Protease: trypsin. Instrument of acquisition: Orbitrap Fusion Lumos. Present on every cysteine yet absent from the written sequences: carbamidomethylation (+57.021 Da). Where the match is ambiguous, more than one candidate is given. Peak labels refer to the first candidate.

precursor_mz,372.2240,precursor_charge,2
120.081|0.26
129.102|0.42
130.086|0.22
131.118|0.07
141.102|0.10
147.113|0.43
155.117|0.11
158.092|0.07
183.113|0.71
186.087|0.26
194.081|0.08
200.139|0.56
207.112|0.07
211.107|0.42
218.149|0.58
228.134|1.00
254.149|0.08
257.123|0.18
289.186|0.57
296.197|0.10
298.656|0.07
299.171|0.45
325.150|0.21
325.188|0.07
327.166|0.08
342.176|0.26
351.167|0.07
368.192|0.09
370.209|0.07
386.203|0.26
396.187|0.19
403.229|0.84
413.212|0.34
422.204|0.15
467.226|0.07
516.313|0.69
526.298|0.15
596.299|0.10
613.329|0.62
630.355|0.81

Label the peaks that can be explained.
  129.102 y1-H2O
  130.086 y1-NH3
  147.113 y1
  158.092 int. NA-CO
  186.087 int. NA
  200.139 a2
  211.107 b2-NH3
  218.149 y2
  228.134 b2
  257.123 int. NAA
  289.186 y3
  299.171 int. INA
  342.176 int. NIN
  370.209 int. INAA
  386.203 y4-NH3
  403.229 y4
  413.212 int. NINA
  516.313 y5
  526.298 b5
  613.329 y6-NH3
  630.355 y6

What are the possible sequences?
- LNINAAK [almost certain, 99%]

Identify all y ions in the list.
y1, y2, y3, y4, y5 and y6.

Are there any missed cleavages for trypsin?
It has none.